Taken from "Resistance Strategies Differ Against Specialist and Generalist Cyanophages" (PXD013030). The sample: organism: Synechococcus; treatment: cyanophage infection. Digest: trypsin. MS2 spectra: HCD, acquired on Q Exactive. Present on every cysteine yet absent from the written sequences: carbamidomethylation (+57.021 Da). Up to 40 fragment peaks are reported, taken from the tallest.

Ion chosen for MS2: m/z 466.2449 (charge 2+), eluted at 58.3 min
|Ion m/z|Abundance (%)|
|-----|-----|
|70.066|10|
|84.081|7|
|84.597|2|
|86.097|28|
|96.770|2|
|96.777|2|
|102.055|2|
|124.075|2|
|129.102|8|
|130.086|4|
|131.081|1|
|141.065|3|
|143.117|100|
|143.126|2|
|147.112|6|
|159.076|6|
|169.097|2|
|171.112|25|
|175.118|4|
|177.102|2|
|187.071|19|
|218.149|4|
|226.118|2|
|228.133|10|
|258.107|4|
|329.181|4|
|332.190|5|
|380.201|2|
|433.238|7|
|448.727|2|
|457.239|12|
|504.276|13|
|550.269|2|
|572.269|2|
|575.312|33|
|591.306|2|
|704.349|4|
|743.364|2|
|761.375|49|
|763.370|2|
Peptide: GLGEAATNAK, high
Chemical formula: C38H66N12O15 | Precursor mass error: -1.9 ppm | Matched intensity: 88% | Bond coverage: 8 of 9 | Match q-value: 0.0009 | Precursor neutral mass: 930.475 Da | Order taken from the database: G1-L2
Marked peaks: 147.11 y1 | 218.15 y2 | 332.19 y3 | 433.24 y4 | 504.28 y5 | 575.31 y6 | 704.35 y7 | 761.38 y8 | 171.11 b2 | 228.13 b3 | 129.10 y1-H2O | 130.09 y1-NH3 | 743.36 y8-H2O | 143.12 a2 | 457.24 parent-H2O^2+ | 159.08 int(GE-CO) | 187.07 int(GE) | 258.11 int(GEA) | 84.08 imm. K-NH3 | 86.10 imm. L/I | 102.06 imm. E